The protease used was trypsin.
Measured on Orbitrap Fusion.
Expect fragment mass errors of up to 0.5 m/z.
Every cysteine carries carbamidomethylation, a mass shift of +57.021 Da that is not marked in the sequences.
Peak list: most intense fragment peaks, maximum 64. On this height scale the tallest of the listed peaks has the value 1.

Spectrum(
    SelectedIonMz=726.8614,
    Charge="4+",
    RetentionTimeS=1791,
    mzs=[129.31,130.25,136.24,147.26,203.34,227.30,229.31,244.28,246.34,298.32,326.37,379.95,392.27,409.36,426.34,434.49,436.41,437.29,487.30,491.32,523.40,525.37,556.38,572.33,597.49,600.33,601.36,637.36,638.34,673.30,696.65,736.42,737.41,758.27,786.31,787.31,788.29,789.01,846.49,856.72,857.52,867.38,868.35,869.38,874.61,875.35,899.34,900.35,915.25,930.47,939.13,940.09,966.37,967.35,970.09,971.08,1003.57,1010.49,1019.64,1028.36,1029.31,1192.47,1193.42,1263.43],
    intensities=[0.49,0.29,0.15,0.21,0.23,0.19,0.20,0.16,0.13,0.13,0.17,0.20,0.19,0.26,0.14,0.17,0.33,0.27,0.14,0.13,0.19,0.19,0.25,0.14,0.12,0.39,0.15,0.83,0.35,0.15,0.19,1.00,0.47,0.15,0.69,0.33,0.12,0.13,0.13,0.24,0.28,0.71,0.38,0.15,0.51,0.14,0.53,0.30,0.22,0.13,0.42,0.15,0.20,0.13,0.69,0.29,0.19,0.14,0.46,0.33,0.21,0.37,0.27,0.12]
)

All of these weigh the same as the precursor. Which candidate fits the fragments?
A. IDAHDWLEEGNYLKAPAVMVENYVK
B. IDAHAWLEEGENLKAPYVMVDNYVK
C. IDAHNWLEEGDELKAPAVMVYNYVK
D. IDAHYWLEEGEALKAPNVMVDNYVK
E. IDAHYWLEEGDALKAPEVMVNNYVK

Pick E, IDAHYWLEEGDALKAPEVMVNNYVK. Matched b and y ions: 10 for A, 12 for B, 10 for C, 19 for D and 26 for E.

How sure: near certain
Peak assignments:
mz,ion
136.24,Y immonium
147.26,y_1+
246.34,y_2+
392.27,y_3-NH3+
409.36,y_3+
434.49,y_7++
523.40,y_4+
600.33,b_5+
601.36,b_5+ isotope
637.36,y_5+
638.34,y_5+ isotope
696.65,y_12++
736.42,y_6+
737.41,y_6+ isotope
786.31,b_6+
787.31,b_6+ isotope
867.38,y_7+
868.35,y_7+ isotope
874.61,y_16++
899.34,b_7+
900.35,b_7+ isotope
939.13,y_17++
966.37,y_8+
967.35,y_8+ isotope
970.09,b_17++
1003.57,y_18++
1010.49,b_8-H2O+ or b_18-H2O++
1019.64,b_18++
1028.36,b_8+
1029.31,b_8+ isotope
1192.47,y_10+
1193.42,y_10+ isotope
1263.43,y_11+